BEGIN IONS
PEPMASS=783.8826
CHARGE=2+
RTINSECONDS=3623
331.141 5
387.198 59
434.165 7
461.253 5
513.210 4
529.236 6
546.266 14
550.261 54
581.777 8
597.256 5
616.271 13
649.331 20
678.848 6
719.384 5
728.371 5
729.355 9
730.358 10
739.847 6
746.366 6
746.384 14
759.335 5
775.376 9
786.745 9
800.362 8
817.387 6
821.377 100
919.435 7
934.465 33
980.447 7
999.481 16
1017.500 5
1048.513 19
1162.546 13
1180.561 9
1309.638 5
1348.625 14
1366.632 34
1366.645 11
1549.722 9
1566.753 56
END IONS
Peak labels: 387.198 is y3+, 550.261 is y4+, 581.777 is y10++, 616.271 is b6-NH3+, 649.331 is y5+, 728.371 is b7-H2O+, 729.355 is b7-NH3+, 746.384 is b7+, 775.376 is p-NH3++, 821.377 is y7+, 934.465 is y8+, 999.481 is b10-H2O+, 1017.500 is b10+, 1048.513 is y9+, 1162.546 is y10+, 1180.561 is b11+, 1309.638 is y11+, 1348.625 is y12-H2O+, 1366.645 is y12+, 1566.753 is p+
Hits:
  TVGFNNIGDVYPDR (almost certain)
Modified residues: none
Chemical formula: C69H103N19O23
Calculated mass: 1565.7474 Da
Precursor mass error: +2.1 ppm
Cleavages seen: 9 of 13
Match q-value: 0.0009
Taxon: Flavobacterium johnsoniae
Measured neutral mass: 1565.751 Da
Peptide ends: one end was not made by the enzyme
Residues whose order the peaks leave open: T1-V2, G8-D9, P12-R14

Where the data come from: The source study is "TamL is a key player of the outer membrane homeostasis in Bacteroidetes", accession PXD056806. Species: Flavobacterium johnsoniae. Conditions of this sample: medium: CYE medium. The peptides result from digestion with trypsin. Instrument used: timsTOF Pro.